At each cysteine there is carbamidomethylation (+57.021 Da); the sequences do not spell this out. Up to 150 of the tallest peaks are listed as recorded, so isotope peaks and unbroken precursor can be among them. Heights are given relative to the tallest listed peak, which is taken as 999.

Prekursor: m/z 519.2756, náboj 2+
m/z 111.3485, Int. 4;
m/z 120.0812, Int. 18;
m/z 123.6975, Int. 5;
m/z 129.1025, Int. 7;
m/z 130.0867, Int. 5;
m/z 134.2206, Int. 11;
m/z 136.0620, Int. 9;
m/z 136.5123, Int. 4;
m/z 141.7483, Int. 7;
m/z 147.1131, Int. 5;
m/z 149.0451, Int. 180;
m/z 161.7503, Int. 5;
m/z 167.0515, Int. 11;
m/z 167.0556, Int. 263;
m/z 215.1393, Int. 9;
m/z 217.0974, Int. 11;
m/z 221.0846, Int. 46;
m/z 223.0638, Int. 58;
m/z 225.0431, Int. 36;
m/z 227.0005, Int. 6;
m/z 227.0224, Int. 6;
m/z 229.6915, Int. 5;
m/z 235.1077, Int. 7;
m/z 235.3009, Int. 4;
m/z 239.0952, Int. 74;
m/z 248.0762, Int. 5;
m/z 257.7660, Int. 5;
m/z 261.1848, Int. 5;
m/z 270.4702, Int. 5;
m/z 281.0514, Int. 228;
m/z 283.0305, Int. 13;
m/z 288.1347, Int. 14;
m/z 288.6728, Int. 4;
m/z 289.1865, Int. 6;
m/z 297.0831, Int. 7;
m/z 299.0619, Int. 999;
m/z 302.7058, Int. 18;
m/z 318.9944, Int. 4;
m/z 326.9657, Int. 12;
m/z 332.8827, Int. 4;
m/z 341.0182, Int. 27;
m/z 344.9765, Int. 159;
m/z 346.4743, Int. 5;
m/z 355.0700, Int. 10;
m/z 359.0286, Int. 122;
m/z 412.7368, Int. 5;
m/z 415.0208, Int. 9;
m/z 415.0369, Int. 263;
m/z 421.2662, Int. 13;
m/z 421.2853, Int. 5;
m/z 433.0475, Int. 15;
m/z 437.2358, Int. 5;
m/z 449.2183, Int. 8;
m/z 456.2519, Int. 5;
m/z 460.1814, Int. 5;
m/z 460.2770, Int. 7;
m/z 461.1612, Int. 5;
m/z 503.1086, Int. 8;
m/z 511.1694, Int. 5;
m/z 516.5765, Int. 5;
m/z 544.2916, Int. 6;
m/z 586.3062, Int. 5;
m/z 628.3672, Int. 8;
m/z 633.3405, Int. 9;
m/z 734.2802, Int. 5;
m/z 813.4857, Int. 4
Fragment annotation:
120.08  imm F
288.13  b3-H2O
217.10  b2-H2O
633.34  y6
449.22  y4
235.11  b2
289.19  y3
437.24  y9-NH3²⁺
Proposed sequence: FSAVALCKAA
ID confidence: 60%
Observed mass: 1036.537 Da

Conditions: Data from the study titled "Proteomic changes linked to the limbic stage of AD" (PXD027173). The biological material was derived from Homo sapiens. Cryostat sections lysed in SDS/DTT, alkylated, ethanol precipitated; lysines chemically acetylated with NAS-d3 for global/acetylome, or Fe(III)-IMAC phosphopeptide enrichment; tryptic digestion; nanoLC C18 on Q Exactive HF-X, top20 or top15 DDA. Digestion: trypsin. Fragmentation was done with HCD.